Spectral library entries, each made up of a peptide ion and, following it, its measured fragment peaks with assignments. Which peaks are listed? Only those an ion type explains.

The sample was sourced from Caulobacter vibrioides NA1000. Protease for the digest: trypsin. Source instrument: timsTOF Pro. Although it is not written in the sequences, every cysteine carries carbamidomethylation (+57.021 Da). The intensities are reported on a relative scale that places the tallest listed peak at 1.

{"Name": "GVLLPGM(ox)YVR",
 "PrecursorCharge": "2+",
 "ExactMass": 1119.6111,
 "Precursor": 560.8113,
 "m_z": [270.184, 383.264, 426.227, 437.249, 577.312, 584.292, 641.303, 674.362, 738.355, 787.443, 851.444],
 "intensity": [0.096, 0.062, 0.027, 0.017, 0.018, 0.014, 0.069, 0.369, 1.000, 0.065, 0.066],
 "assignment": ["b3", "b4", "y7++", "y3", "y5-CH4SO", "y4", "y5", "y6-CH4SO", "y6", "y7-CH4SO", "y7"]}
Confidence in the match: 0.99

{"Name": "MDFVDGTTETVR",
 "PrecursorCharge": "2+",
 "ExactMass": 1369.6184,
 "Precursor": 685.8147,
 "m_z": [247.073, 263.105, 362.171, 375.237, 394.144, 431.210, 465.218, 493.210, 504.270, 562.780, 605.325, 608.241, 611.788, 676.808, 706.376, 763.393, 766.302, 860.417, 878.420, 977.491, 1124.556, 1239.598],
 "intensity": [0.051, 0.045, 0.066, 0.049, 0.472, 0.018, 0.183, 0.088, 0.047, 0.071, 0.234, 0.235, 0.024, 0.059, 0.120, 0.382, 0.034, 0.062, 1.000, 0.286, 0.192, 0.032],
 "assignment": ["b2", "internal DF", "internal DFV", "y3", "b3", "internal TETV", "a4", "b4", "y4", "y10++", "y5", "b5", "y11-NH3++", "precursor-H2O++", "y6", "y7", "b7", "y8-H2O", "y8", "y9", "y10", "y11"]}
Confidence in the match: 0.99